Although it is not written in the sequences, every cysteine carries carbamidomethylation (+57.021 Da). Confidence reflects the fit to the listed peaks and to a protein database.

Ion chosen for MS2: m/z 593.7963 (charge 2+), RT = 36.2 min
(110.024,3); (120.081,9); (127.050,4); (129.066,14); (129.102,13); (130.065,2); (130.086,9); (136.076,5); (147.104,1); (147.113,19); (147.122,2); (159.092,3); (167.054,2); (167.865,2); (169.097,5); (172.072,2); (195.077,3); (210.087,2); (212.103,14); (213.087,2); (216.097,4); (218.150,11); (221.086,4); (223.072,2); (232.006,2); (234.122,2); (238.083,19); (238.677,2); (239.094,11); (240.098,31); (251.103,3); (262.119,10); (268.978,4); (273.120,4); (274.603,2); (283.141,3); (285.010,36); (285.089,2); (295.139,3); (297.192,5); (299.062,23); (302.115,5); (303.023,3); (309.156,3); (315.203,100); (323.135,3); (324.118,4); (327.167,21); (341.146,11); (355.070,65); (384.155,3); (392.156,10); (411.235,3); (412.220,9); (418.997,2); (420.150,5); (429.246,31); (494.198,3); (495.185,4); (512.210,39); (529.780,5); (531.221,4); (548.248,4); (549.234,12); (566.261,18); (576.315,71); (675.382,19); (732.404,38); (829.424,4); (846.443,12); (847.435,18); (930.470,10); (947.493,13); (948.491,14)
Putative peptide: (-17.03)-QQTNGVFNPAK, probability 99%
Modified residues: cyclisation to pyroglutamate on the N-terminus; Elemental formula: C52H79N15O17; Precursor mass error: +0.2 ppm; Intensity explained: 61%; Backbone bonds with an ion: 9 of 10; From protein: E3 ubiquitin-protein ligase RNF113A (RNF113A, O15541); Position in protein: 301-311; Taxon: Homo sapiens
What each peak is:
* 120.081 = F immonium
* 129.102 = y1-H2O
* 130.086 = y1-NH3
* 147.113 = y1
* 169.097 = internal PA
* 172.072 = internal NG
* 212.103 = a2
* 216.097 = internal TN
* 218.150 = y2
* 223.072 = b2-NH3
* 234.122 = internal FN-CO
* 240.098 = b2
* 262.119 = internal FN
* 273.120 = internal TNG
* 283.141 = internal NPA
* 297.192 = y3-H2O
* 315.203 = y3
* 323.135 = b3-H2O
* 324.118 = b3-NH3
* 341.146 = b3
* 411.235 = y4-H2O
* 412.220 = y4-NH3
* 429.246 = y4
* 494.198 = b5-H2O
* 495.185 = b5-NH3
* 512.210 = b5
* 576.315 = y5
* 675.382 = y6
* 732.404 = y7
* 829.424 = y8-NH3
* 846.443 = y8
* 930.470 = y9-NH3
* 947.493 = y9
* 948.491 = y9 isotope

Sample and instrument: Sample from Homo sapiens. Fragmentation was done with HCD.